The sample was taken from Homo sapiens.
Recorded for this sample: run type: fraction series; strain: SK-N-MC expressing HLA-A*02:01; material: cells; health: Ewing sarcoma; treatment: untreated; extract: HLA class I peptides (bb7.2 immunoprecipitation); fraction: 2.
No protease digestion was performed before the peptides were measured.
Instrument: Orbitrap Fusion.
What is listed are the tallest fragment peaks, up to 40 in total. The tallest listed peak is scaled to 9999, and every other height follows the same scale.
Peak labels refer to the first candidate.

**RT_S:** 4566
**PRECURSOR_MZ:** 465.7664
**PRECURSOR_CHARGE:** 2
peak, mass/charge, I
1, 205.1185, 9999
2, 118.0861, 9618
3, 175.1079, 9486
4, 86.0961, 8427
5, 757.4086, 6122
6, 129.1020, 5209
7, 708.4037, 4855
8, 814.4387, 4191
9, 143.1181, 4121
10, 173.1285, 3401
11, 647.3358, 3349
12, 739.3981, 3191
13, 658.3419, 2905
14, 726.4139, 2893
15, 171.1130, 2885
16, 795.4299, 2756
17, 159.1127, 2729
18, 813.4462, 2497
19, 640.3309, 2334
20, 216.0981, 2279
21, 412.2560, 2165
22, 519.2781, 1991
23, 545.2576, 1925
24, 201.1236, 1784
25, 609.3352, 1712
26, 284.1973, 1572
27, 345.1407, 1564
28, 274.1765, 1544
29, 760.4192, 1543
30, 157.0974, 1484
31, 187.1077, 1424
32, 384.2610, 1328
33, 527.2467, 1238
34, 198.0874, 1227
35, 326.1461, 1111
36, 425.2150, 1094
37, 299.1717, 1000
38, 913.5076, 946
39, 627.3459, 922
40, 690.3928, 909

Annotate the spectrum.
118.0861 y1, 205.1185 y2, 519.2781 y6, 647.3358 y8, 760.4192 y9, 171.1130 b2, 284.1973 b3, 412.2560 b5, 627.3459 b8, 726.4139 b9, 813.4462 b10, 187.1077 y2-H2O, 609.3352 b8-H2O, 708.4037 b9-H2O, 795.4299 b10-H2O, 143.1181 a2, 384.2610 a5, 173.1285 internal TV-CO, 198.0874 internal GGT-H2O, 201.1236 internal TV, 216.0981 internal GGT, 299.1717 internal LGAG, 86.0961 Imm-L/I

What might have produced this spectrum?
GLLGAGGTVSV
Conf.: secure, 99%
Runners-up: none